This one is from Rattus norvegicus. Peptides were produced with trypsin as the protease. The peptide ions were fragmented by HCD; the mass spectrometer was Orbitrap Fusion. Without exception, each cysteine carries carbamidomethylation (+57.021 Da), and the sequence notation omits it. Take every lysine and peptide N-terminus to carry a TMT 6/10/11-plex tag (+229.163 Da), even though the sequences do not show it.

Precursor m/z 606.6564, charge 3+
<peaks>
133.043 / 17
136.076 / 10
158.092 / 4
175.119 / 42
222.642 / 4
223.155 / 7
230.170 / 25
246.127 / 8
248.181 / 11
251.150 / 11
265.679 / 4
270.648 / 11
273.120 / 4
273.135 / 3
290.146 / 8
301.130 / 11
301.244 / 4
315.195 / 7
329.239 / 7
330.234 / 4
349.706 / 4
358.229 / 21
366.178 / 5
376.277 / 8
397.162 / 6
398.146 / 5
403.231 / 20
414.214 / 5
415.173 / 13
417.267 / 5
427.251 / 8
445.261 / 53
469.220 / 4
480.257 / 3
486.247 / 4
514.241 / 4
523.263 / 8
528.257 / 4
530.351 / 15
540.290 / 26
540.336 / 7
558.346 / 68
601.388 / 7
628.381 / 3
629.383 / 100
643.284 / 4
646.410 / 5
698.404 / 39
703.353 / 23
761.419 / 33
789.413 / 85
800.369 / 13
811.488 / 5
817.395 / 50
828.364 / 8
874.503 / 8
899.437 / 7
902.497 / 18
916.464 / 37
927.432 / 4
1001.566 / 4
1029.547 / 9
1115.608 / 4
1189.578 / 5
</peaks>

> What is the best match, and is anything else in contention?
{"QSLACIVNYHLDR": "99%"}

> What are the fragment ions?
629.383: b4 | 789.413: b5 | 558.346: b3 | 445.261: b2 | 817.395: y6 | 175.119: y1 | 916.464: y7 | 761.419: a5 | 540.290: y4 | 230.170: cleaved tag | 703.353: y5 | 358.229: b1 | 403.231: y3 | 902.497: b6 | 133.043: Imm-C(cam) | 530.351: a3 | 415.173: int(NYH) | 800.369: y6-NH3 | 301.130: int(YH) | 270.648: y4^2 | 251.150: int(HL) | 136.076: Imm-Y | 1029.547: y8 | 427.251: b2-H2O | 523.263: y4-NH3 | 290.146: y2 | 874.503: a6 | 601.388: a4 | 540.336: b3-H2O | 899.437: y7-NH3 | 223.155: int(HL-CO) | 417.267: a2 | 1189.578: y9 | 366.178: int(HLD) | 414.214: int(YHL) | 1115.608: b8 | 1001.566: b7 | 330.234: a1 | 514.241: int(VNYH) | 158.092: y1-NH3 | 273.120: y2-NH3 | 528.257: int(NYHL) | 273.135: int(YH-CO)